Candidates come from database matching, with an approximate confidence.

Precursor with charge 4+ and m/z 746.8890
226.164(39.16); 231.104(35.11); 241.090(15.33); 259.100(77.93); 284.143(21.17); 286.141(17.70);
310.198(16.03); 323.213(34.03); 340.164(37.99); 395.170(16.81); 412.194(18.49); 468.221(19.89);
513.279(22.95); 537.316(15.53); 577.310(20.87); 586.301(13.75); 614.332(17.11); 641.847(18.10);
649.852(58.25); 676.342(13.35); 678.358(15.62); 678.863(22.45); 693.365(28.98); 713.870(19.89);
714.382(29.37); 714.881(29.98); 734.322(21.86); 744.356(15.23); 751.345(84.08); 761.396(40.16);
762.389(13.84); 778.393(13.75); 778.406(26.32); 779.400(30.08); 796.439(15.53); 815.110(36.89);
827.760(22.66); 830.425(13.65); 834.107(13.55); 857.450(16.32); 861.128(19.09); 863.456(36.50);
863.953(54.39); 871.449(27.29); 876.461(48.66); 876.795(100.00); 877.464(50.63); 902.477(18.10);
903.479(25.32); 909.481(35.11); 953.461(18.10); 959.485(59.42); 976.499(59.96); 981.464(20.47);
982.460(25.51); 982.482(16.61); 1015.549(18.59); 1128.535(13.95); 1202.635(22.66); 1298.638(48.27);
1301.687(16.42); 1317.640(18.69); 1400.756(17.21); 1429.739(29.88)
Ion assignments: 412.194: y3 +QHQ; 751.345: y6 +PNQ; 976.499: y8 +PK; 649.852: y11²⁺ +PPK; 678.358: y12²⁺ +G; 713.870: y13²⁺ +A; 778.406: y14²⁺ +E; 863.456: y16²⁺ +GL; 857.450: y23³⁺; 876.461: y24³⁺ +G; 909.481: y25³⁺ +V; 1429.739: b13; 395.170: y3-NH3; 734.322: y6-NH3; 959.485: y8-NH3; 981.464: b9-H2O; 982.460: b9-NH3; 1128.535: b10-H2O; 1298.638: b12-H2O; 286.141: int EVG; 340.164: int PNQ; 468.221: int PNQQ; 693.365: int PKPNQQ; 678.863: y12²⁺+i; 863.953: y16²⁺+i; 876.795: y24³⁺+i
Suggested sequence: EEVGEGLREFLGLEAGPPKPKPNQQHQ - 90%
Molecular formula: C131H206N38O42
Calculated mass: 2983.5152 Da
Error: +3.9 ppm
Matched intensity: 51%
Bonds covered: 11 of 26
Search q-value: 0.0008
Specificity: one end was not made by the enzyme
Order not shown by the fragments: E5-L11, G12-L13, P17-K19, P20-K21, P22-Q24, Q25-Q27

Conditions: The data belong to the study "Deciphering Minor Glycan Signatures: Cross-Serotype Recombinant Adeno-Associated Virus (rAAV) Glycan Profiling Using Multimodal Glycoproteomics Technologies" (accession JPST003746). Experimental condition: organism: adeno-associated virus (recombinant vector); strain: AAV serotype 5; material: purified recombinant AAV vector preparation. The digest was prepared with Asp-N. The experiment used timsTOF fleX MALDI-2 as its mass spectrometer.